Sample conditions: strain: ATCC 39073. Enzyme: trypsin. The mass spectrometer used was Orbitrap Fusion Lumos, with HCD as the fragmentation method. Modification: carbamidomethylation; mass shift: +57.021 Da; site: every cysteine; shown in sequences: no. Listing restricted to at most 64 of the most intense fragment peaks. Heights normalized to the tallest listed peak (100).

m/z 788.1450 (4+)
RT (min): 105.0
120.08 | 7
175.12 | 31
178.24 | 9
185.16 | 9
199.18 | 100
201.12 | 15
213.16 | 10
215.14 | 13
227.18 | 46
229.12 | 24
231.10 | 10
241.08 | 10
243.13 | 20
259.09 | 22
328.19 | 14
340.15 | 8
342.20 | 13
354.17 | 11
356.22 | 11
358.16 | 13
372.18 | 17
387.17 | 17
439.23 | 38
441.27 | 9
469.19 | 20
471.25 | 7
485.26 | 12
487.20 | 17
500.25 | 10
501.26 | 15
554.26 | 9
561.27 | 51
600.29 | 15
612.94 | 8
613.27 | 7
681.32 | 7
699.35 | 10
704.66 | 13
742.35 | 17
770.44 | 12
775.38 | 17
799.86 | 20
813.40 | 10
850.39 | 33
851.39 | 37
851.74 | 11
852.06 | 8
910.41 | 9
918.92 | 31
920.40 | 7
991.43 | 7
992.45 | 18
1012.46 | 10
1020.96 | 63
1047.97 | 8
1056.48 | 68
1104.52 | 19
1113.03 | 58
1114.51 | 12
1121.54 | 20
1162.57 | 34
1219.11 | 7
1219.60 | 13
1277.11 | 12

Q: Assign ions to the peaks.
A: F immonium at 120.08; y1 at 175.12; IV-CO internal at 185.16; a2 at 199.18; LD-CO internal at 201.12; IV internal at 213.16; LE-CO internal at 215.14; b2 at 227.18; LD internal at 229.12; EE-CO internal at 231.10; EE-H2O internal at 241.08; LE internal at 243.13; EE internal at 259.09; DIV internal at 328.19; ELD-H2O internal at 340.15; LDI internal at 342.20; LEE-H2O internal at 354.17; b3 at 356.22; ELD internal at 358.16; LEE internal at 372.18; y3 at 439.23; LDIV internal at 441.27; ELDI internal at 471.25; b4 at 485.26; EELD internal at 487.20; y4 at 554.26; y9++ at 561.27; y16+++ at 612.94; y19+++ at 704.66; y20+++ at 742.35; y21+++ at 775.38; y14++ at 799.86; y15++ at 850.39; y7 at 851.39; y16-NH3++ at 910.41; y16++ at 918.92; y17++ at 992.45; y18++ at 1020.96; y19-NH3++ at 1047.97; y19++ at 1056.48; y9-NH3 at 1104.52; y20++ at 1113.03; y9 at 1121.54; y21++ at 1162.57; y22++ at 1219.11

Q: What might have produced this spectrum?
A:
- LLEELDIVLAGFHTGTGFDNRPAEDYTR, 0.99